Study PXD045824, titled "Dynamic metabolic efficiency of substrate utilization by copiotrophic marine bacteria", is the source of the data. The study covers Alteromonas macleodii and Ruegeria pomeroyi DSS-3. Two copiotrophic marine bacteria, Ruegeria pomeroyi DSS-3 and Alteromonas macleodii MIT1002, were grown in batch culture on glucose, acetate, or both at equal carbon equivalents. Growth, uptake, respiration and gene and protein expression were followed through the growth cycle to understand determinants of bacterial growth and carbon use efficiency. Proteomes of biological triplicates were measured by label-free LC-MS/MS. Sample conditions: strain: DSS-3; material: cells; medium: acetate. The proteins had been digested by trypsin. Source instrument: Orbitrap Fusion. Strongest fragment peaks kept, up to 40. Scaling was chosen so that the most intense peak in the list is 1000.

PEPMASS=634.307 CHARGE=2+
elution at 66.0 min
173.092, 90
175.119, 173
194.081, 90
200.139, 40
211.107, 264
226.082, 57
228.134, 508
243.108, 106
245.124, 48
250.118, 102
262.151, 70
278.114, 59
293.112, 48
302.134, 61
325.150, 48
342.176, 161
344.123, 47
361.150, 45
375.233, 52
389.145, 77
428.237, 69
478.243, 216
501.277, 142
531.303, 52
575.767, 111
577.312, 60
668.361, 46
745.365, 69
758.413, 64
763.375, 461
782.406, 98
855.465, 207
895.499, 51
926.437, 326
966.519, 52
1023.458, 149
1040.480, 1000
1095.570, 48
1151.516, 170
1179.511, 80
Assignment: INMASNEVYAR
Reliability: 0.60
Precursor neutral mass: 1266.599 Da
Peak labels: y1 at 175.119, y9 at 1040.480, b2 at 228.134, y9-NH3 at 1023.458, b2-NH3 at 211.107, a2 at 200.139